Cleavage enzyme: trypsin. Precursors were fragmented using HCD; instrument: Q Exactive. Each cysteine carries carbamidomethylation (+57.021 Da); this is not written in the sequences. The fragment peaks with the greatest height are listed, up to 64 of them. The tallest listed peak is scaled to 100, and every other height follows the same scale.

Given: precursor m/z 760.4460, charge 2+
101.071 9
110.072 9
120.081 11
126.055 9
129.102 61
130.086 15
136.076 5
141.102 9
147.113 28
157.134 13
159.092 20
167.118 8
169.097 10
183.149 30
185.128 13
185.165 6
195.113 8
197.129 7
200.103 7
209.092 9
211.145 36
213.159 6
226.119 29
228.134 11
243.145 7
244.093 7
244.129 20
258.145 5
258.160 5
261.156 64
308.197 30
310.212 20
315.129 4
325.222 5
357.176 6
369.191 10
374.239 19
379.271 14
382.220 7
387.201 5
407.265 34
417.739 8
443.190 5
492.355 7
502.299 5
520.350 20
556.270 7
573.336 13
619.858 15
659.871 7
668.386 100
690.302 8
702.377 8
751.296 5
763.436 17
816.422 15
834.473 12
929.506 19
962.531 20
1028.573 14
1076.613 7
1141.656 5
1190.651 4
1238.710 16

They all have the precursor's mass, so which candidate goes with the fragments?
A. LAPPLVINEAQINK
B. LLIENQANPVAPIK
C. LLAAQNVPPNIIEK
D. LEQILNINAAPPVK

LAPPLVINEAQINK, option A. Matching b and y ions: 14 for A, 1 for B, 1 for C and 1 for D.

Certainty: firm, 99%
Assigned peaks: y1 = 147.11 | y2 = 261.16 | y3 = 374.24 | y4 = 502.30 | y5 = 573.34 | y6 = 702.38 | y7 = 816.42 | y8 = 929.51 | y9 = 1028.57 | y10 = 1141.66 | y11 = 1238.71 | y11^2 = 619.86 | y12^2 = 668.39 | b2 = 185.13 | y1-18 = 129.10 | y1-17 = 130.09 | y2-18 = 243.15 | y2-17 = 244.13 | y12-17^2 = 659.87 | b2-18 = 167.12 | a2 = 157.13 | int AP-28 = 141.10 | int AP = 169.10 | int PL-28 = 183.15 | int LV-28 = 185.17 | int PP = 195.11 | int AQ = 200.10 | int PL = 211.15 | int LV = 213.16 | int IN = 228.13 | int NE = 244.09 | int PPL = 308.20 | int PLV = 310.21 | int NEA = 315.13 | int INE = 357.18 | int PPLV = 407.27 | int NEAQ = 443.19 | int PPLVI = 520.35 | Q immonium = 101.07